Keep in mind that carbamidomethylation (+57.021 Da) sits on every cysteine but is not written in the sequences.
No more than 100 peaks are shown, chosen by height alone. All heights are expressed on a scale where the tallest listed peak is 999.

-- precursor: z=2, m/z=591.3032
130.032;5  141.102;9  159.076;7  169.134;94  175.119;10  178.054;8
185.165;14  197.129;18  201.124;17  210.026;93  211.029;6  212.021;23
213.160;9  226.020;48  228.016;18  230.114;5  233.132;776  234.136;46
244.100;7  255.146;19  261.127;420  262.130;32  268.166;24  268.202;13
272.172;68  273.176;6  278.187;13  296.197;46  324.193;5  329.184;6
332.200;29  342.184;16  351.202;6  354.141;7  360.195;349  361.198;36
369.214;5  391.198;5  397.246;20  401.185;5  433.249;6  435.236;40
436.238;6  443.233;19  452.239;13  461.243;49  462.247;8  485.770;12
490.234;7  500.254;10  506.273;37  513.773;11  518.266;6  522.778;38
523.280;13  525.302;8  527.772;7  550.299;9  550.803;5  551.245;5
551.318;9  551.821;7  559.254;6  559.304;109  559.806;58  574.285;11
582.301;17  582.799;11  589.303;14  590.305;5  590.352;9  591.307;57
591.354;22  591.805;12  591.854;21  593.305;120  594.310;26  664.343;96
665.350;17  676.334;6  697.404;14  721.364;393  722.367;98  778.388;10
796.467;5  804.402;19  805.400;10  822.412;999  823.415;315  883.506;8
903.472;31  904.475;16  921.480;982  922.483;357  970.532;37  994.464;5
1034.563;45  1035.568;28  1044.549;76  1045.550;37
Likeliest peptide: M[Oxidation]IVTGASAYPR, 0.99
Theoretical neutral mass: 1180.5910 Da
Precursor error: +0.7 ppm
Intensity explained: 89%
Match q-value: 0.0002
Protein's organism: Dehalococcoides mccartyi
Measured neutral mass: 1180.592 Da
Residues the ladder does not order: none
What each peak is: 175.119 y1, 272.172 y2, 435.236 y3, 506.273 y4, 593.305 y5, 664.343 y6, 721.364 y7, 822.412 y8, 921.480 y9, 1034.563 y10, 261.127 b2, 360.195 b3, 461.243 b4, 518.266 b5, 589.303 b6, 676.334 b7, 255.146 y2-NH3, 804.402 y8-H2O, 903.472 y9-H2O, 452.239 y9-H2O^2+, 197.129 b2-CH4SO, 296.197 b3-CH4SO, 342.184 b3-H2O, 397.246 b4-CH4SO, 443.233 b4-H2O, 500.254 b5-H2O, 525.302 b6-CH4SO, 233.132 a2, 332.200 a3, 433.249 a4, 559.304 parent-CH4SO^2+, 582.301 parent-H2O^2+, 591.307 parent^2+, 159.076 TG internal, 185.165 IV-CO internal, 201.124 VT internal, 213.160 IV internal, 230.114 TGA internal, 329.184 VTGA internal, 234.136 a2 isotope, 262.130 b2 isotope, 273.176 y2 isotope, 361.198 b3 isotope, 436.238 y3 isotope, 462.247 b4 isotope, 559.806 parent-CH4SO^2+ isotope, 582.799 parent-H2O^2+ isotope, 590.305 b6 isotope, 591.805 parent^2+ isotope, 594.310 y5 isotope, 665.350 y6 isotope, 722.367 y7 isotope, 805.400 y8-H2O isotope, 823.415 y8 isotope, 904.475 y9-H2O isotope, 922.483 y9 isotope, 1035.568 y10 isotope

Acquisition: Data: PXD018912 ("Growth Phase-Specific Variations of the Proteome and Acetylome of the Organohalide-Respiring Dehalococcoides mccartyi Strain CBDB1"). Sample organism: Dehalococcoides mccartyi CBDB1. Urea lysis with freeze/thaw and sonication, DTT/IAA, trypsin digestion, C18 desalting; acetyl-lysine peptides enriched with PTMScan antibody beads; nanoLC C18 100 min gradient, Orbitrap Fusion or Q Exactive HF, HCD data-dependent acquisition. Sample details: strain: CBDB1; material: cells; medium: carbonate-buffered synthetic medium with acetate, hydrogen and 1,2,3-trichlorobenzene. The proteins had been digested by trypsin.